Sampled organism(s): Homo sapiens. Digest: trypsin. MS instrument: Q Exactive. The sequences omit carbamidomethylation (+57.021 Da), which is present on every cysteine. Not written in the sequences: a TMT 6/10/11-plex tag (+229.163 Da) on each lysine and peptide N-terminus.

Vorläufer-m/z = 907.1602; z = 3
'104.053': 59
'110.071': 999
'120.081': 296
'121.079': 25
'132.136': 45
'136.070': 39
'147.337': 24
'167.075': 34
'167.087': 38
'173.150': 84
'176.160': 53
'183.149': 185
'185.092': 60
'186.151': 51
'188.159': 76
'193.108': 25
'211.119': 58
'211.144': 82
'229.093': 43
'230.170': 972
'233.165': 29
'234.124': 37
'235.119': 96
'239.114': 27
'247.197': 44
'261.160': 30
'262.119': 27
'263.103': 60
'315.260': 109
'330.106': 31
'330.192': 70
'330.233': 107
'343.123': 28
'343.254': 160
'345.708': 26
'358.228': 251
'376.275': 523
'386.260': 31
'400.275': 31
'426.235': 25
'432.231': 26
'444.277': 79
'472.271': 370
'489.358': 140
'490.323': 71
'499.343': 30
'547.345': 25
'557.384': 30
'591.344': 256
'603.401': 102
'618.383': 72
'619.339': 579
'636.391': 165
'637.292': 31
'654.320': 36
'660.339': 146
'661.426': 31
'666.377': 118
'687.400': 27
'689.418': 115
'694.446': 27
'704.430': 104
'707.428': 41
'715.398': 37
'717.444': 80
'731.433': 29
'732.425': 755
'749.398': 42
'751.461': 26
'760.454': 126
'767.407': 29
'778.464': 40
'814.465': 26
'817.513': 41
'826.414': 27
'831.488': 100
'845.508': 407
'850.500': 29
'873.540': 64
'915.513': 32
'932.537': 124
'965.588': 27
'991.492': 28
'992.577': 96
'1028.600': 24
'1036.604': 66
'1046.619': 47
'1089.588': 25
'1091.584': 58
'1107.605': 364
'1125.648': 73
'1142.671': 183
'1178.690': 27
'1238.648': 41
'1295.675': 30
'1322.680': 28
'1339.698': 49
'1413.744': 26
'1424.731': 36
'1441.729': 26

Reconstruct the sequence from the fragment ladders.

The 3+ precursor ion, m/z 907.1602, has neutral mass 2718.459 Da.

Take water plus a proton (19.018) as the start and read the y series from the C-terminus:
y1 376.275: +357.257 = K(+229.16)
y2 489.358: +113.083 = L/I
y3 603.401: +114.043 = N
y4 717.444: +114.043 = N
y5 831.488: +114.044 = N
y6 932.537: +101.049 = T
y8 1142.671: +210.134 = a gap that could be L/I + P
From the last y ion up to MH+: 1576.80 = a stretch of undetermined residues

b ladder, read from the N-terminal end, beginning with a proton (1.007):
b1 358.228: +357.221 = Q with the terminal +229.16
b2 472.271: +114.043 = N
b3 619.339: +147.068 = F
b4 732.425: +113.086 = L/I
b5 845.508: +113.083 = L/I
b6 992.577: +147.069 = F
b7 1107.605: +115.028 = D
b8 1238.648: +131.043 = M
b9 1339.698: +101.050 = T

b 1339.698 plus y 1142.671 differs from the neutral mass plus two protons by 238.10 = a gap that could be H + T

What the steps support is QNFLLFDMT(238.10 Da)(210.134 Da)TNNNLK; they leave the rest open. L is written for L/I.

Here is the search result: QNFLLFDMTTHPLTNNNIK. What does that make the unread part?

TH weighs 238.107, for the gap of 238.10.
PL weighs 210.137, for the gap of 210.134.
The peptide's calculated mass is 2718.457 Da.

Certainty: 99%
What each peak is:
376.275 y1
489.358 y2
603.401 y3
717.444 y4
831.488 y5
932.537 y6
1142.671 y8
358.228 b1
472.271 b2
619.339 b3
732.425 b4
845.508 b5
992.577 b6
1107.605 b7
1238.648 b8
1339.698 b9
814.465 y5-NH3
915.513 y6-NH3
1028.600 y7-NH3
1125.648 y8-NH3
715.398 b4-NH3
1089.588 b7-H2O
330.233 a1
444.277 a2
591.344 a3
704.430 a4
817.513 a5
183.149 internal PL-CO
211.119 internal TH-CO
211.144 internal PL
229.093 internal NN
233.165 internal FL-CO
234.124 internal NF-CO
235.119 internal HP
239.114 internal TH
261.160 internal FL
262.119 internal NF
263.103 internal FD
426.235 internal PLTN
654.320 internal PLTNNN
104.053 immonium M
110.071 immonium H
120.081 immonium F
230.170 tag ion